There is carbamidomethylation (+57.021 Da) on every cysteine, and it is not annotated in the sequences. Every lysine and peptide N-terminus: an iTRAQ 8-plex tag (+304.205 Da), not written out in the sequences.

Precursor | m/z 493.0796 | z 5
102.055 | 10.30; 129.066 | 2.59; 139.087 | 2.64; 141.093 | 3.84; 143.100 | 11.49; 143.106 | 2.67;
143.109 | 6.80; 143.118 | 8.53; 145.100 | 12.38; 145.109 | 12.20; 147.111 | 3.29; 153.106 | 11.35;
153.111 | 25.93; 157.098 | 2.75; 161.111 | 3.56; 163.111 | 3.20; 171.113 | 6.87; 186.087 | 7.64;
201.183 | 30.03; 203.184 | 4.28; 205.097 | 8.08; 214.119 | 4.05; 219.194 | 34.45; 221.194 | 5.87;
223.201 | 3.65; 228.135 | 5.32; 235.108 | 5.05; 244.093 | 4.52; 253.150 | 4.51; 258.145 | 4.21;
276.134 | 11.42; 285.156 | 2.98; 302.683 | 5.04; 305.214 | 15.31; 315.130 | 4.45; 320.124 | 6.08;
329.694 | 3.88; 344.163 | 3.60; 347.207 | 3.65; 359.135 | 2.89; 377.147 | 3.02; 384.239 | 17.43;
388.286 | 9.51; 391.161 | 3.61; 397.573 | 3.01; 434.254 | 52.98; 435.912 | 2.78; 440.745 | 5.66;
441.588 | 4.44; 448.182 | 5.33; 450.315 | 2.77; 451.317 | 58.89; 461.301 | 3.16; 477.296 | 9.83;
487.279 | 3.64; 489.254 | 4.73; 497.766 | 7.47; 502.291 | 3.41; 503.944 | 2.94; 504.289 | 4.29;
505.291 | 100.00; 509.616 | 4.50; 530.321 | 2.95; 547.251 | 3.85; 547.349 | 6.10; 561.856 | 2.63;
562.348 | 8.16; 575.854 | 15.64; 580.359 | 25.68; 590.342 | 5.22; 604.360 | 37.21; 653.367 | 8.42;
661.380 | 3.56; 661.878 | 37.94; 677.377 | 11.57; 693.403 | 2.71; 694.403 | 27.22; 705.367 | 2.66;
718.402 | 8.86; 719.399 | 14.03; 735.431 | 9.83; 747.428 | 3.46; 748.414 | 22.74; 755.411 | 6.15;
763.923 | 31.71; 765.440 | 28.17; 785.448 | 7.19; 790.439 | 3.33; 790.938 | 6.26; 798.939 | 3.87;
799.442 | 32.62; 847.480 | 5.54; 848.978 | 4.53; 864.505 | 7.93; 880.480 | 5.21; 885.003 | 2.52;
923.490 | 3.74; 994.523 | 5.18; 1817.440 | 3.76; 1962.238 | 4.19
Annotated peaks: 451.32: y(1), 580.36: y(2), 694.40: y(3), 765.44: y(4), 864.51: y(5), 434.25: b(1), 505.29: b(2), 604.36: b(3), 718.40: b(4), 575.85: b(5)^2, 661.88: b(7)^2, 763.92: b(9)^2, 799.44: b(10)^2, 848.98: b(11)^2, 562.35: y(2)-18, 677.38: y(3)-17, 747.43: y(4)-18, 748.41: y(4)-17, 847.48: y(5)-17, 487.28: b(2)-18, 653.37: b(7)-17^2, 755.41: b(9)-17^2, 790.44: b(10)-18^2, 477.30: a(2), 129.07: int. GA, 143.12: int. AV-28, 171.11: int. AV, 186.09: int. AN, 205.10: int. FG, 214.12: int. VN, 228.14: int. GAV, 244.09: int. NE, 276.13: int. FGA, 285.16: int. AVN, 315.13: int. ANE, 320.12: int. GDF, 377.15: int. GDFG, 391.16: int. DFGA, 547.35: int. NK, 719.40: int. NKGD, 102.06: immonium E, 305.21: intact tag, 790.94: b(10)-18^2 isotope
What it could be:
  EAVNKGDFGAVANEK (99%)
PTMs: only the fixed ones; Calculated monoisotopic mass: 2460.3741 Da; Explained intensity: 65%; Cleavages seen: 12 of 14; Order not shown by the fragments: G6-D7, F8-G9

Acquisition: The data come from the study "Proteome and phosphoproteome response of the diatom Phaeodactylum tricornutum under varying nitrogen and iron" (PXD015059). Species: Phaeodactylum tricornutum. The sample: material: cells; fraction: fraction 2. Recorded on LTQ Orbitrap Velos.